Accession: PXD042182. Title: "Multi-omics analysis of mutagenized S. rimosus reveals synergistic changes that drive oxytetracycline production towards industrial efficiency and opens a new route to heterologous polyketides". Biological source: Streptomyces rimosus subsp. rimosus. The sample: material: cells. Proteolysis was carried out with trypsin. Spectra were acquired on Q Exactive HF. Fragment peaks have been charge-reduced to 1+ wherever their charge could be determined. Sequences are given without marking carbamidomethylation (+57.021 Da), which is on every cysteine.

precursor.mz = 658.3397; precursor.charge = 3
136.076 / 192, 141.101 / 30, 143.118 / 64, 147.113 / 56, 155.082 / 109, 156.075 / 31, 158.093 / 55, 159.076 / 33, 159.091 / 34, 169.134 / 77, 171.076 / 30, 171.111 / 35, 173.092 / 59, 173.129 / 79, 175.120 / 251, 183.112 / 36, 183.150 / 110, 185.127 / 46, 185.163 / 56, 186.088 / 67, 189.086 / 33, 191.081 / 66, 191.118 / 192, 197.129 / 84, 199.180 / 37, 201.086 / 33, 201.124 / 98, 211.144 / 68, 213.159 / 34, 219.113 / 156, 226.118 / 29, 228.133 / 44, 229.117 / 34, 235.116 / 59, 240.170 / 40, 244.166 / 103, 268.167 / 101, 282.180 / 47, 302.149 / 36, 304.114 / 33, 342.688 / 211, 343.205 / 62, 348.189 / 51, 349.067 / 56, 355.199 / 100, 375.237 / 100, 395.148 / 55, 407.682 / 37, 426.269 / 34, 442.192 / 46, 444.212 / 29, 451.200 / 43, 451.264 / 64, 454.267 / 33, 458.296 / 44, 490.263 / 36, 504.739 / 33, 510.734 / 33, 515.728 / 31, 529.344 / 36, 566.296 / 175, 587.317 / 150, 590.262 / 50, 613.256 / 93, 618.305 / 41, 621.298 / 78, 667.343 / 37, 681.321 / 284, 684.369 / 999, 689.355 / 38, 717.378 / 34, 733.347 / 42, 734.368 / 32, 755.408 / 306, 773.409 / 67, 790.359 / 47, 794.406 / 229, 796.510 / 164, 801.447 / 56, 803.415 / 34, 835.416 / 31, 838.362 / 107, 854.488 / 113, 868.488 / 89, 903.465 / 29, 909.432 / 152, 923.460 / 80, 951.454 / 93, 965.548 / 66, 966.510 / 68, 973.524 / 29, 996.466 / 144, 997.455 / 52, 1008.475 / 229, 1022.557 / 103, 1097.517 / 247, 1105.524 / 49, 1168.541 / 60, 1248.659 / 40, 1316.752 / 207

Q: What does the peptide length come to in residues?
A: It has 19 residues.

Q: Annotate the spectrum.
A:
ion	m/z
y1-NH3	158.093
y1	175.120
a2	191.118
b2	219.113
int. PAG	226.118
int. GIG	228.133
int. IGP	268.167
int. PLA	282.180
y6++	342.688
y3	375.237
int. PHC	395.148
y4	490.263
b10++	504.739
y5	587.317
b5	613.256
y6-NH3	667.343
y6	684.369
y7	755.408
b8	838.362
y8	868.488
a9	923.460
b9	951.454
y9	965.548
b10	1008.475
y10	1022.557
b11	1105.524

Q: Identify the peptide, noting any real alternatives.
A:
* FAPHCPAGIGPLAPPDTVR (confident, 99%)